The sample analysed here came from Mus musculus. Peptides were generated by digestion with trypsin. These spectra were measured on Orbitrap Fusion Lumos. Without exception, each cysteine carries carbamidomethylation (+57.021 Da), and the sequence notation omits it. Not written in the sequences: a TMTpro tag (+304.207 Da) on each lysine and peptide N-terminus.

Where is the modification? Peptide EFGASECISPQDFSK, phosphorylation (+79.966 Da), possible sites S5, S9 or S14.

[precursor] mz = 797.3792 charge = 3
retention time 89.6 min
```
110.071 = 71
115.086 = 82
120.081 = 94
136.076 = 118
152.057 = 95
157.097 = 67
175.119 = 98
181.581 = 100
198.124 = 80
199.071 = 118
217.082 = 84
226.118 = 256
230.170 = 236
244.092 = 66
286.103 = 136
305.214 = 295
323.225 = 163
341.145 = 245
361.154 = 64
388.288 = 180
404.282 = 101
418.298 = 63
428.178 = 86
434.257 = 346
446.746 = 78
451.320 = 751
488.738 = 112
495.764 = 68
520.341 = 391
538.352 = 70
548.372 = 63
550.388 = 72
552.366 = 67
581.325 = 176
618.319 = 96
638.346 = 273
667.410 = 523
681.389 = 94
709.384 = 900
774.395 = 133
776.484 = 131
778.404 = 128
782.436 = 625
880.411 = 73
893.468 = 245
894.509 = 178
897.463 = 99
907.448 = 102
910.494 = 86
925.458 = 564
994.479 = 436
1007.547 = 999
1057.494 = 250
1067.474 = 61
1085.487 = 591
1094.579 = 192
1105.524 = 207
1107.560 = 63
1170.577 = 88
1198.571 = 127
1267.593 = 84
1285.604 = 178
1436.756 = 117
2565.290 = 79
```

It sits on S14: EFGASECISPQDFS(ph)K. When tested against y2 at 618.319, y6 at 1105.524 and b9 at 1285.604, the placement at S14 holds and the placement at S9 does not. Placement on S14 fits b6 at 925.458, b7 at 1085.487 and y6 at 1105.524; placement on S5 does not.

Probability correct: 0.99
Peaks accounted for: 451.320 is y1, 618.319 is y2, 880.411 is y4, 1105.524 is y6, 434.257 is b1, 581.325 is b2, 638.346 is b3, 709.384 is b4, 925.458 is b6, 1085.487 is b7, 1198.571 is b8, 1285.604 is b9, 520.341 is y2-H3PO4, 667.410 is y3-H3PO4, 782.436 is y4-H3PO4, 910.494 is y5-H3PO4, 1007.547 is y6-H3PO4, 1094.579 is y7-H3PO4, 778.404 is b5-H2O, 907.448 is b6-H2O, 1067.474 is b7-H2O, 1267.593 is b9-H2O, 681.389 is a4, 897.463 is a6, 1057.494 is a7, 1170.577 is a8, 198.124 is internal PQ-CO, 199.071 is internal SE-H2O, 217.082 is internal SE, 226.118 is internal PQ, 244.092 is internal QD, 341.145 is internal PQD, 361.154 is internal CIS, 428.178 is internal SPQD, 120.081 is imm F, 305.214 is tag ion